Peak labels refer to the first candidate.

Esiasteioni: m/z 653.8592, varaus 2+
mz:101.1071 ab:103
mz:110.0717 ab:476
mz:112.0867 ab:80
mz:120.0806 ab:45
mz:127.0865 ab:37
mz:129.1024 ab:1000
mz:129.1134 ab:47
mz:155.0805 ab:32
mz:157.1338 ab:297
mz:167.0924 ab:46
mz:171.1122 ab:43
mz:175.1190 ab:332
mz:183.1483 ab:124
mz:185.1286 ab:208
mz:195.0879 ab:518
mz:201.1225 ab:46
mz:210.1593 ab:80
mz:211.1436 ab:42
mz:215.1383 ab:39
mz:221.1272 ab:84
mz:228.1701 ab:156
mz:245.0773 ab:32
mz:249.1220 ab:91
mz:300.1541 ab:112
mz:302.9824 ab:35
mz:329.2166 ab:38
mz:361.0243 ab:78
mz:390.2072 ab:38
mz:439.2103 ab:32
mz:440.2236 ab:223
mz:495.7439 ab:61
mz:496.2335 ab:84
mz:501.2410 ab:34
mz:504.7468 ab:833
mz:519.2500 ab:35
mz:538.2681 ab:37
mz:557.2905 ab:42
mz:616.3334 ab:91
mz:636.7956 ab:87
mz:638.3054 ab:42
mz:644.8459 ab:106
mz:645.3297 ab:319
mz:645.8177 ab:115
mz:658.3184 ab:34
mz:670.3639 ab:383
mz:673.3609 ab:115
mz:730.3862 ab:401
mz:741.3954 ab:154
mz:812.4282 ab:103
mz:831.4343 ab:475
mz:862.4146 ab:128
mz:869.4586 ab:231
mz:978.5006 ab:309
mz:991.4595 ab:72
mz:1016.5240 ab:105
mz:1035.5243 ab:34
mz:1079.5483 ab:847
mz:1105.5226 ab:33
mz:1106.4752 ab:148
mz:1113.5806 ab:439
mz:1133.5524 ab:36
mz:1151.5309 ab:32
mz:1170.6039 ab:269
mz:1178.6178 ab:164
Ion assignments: 175.1190 = y1, 616.3334 = y6, 673.3609 = y7, 730.3862 = y8, 831.4343 = y9, 978.5006 = y10, 1079.5483 = y11, 1178.6178 = y12, 228.1701 = b2, 329.2166 = b3, 210.1593 = b2-H2O, 211.1436 = b2-NH3, 101.1071 = a1, 644.8459 = precursor-H2O^2, 112.0867 = Imm-R-NH3, 120.0806 = Imm-F, 129.1134 = Imm-R
Candidate: KVTFTGGPATATR
Chance of being right: 0.99
Chemical formula: C57H95N17O18 | Monoisotopic mass: 1305.7041 Da | Precursor error: -0.2 ppm | Share of listed intensity explained: 31% | Cleavages seen: 8 of 12 | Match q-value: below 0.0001 | Source protein: Aldehyde dehydrogenase (Aldehyde dehydrogenase [NAD+]) (FRAAL2896, Q0RLR4) | Position in protein: 228-240 | Species: Frankia alni | Precursor neutral mass: 1305.704 Da | Order not shown by the fragments: P8-T12

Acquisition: The sample under study is from Frankia alni ACN14a. Sample conditions: strain: ACN14a. Cleaved with trypsin. Mass spectrometer: Q Exactive.